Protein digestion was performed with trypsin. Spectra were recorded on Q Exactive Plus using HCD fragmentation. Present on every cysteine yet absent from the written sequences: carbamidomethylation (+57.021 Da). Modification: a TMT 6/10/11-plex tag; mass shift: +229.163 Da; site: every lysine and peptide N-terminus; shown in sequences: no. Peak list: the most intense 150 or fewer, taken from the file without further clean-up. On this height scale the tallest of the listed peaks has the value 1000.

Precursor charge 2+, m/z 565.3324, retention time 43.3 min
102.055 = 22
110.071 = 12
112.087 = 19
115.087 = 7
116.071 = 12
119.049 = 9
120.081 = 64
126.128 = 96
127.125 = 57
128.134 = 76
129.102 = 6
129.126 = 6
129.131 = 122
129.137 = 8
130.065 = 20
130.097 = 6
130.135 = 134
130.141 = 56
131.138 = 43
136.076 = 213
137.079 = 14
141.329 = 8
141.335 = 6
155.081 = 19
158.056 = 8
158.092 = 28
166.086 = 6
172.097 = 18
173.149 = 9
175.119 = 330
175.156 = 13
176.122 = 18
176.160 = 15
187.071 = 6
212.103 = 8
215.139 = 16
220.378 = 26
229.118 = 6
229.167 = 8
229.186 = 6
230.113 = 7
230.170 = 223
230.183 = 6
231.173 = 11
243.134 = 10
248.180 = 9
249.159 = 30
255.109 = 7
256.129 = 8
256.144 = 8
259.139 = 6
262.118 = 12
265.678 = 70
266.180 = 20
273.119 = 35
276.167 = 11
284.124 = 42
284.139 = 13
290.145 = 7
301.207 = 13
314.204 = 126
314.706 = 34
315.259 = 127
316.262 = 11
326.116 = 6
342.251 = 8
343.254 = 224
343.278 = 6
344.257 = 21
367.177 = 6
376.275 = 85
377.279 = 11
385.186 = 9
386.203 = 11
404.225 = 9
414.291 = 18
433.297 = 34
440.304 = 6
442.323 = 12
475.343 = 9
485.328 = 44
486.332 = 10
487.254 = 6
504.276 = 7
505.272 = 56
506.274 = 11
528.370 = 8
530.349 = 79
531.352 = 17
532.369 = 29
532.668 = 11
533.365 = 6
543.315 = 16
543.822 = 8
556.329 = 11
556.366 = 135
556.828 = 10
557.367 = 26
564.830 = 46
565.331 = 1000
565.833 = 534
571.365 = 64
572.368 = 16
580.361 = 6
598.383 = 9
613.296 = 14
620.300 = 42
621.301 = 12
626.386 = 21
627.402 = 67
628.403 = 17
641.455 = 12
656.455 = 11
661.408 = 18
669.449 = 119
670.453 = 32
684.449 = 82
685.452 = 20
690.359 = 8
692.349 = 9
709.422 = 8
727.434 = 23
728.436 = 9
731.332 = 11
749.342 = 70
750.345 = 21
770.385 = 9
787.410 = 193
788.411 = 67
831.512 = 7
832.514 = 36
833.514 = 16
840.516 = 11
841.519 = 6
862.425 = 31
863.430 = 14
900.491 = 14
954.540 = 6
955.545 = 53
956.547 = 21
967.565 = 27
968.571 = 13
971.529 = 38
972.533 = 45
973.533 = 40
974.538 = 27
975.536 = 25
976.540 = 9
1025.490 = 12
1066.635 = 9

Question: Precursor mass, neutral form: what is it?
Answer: A neutral mass of 1128.650 Da follows from (m/z − 1.00728) × 2.

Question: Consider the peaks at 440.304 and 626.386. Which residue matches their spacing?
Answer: Measured gap 186.082 versus residue mass 186.079: a match to tryptophan (W).

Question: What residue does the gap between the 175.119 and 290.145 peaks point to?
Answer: The residue mass of aspartate (D) is 115.027, which matches the gap of 115.026.

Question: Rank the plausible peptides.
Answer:
1. LPWTLDR (firm)

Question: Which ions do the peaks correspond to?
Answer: 175.119 y1, 290.145 y2, 504.276 y4, 690.359 y5, 787.410 y6, 343.254 b1, 440.304 b2, 626.386 b3, 727.434 b4, 840.516 b5, 955.545 b6, 158.092 y1-NH3, 273.119 y2-NH3, 386.203 y3-NH3, 487.254 y4-NH3, 770.385 y6-NH3, 709.422 b4-H2O, 315.259 a1, 556.329 p-H2O²⁺, 565.331 p²⁺, 367.177 int(PWT-H2O), 385.186 int(PWT), 613.296 int(PWTLD), 112.087 immonium R-NH3, 230.170 cleaved tag, 126.128 reporter ion, 127.125 reporter ion, 128.134 reporter ion, 129.126 reporter ion, 129.131 reporter ion, 129.137 reporter ion, 130.135 reporter ion, 130.141 reporter ion, 131.138 reporter ion, 176.122 y1+i, 231.173 cleaved tag+i, 316.262 a1+i, 344.257 b1+i, 556.828 p-H2O²⁺+i, 565.833 p²⁺+i, 728.436 b4+i, 788.411 y6+i, 841.519 b5+i, 956.547 b6+i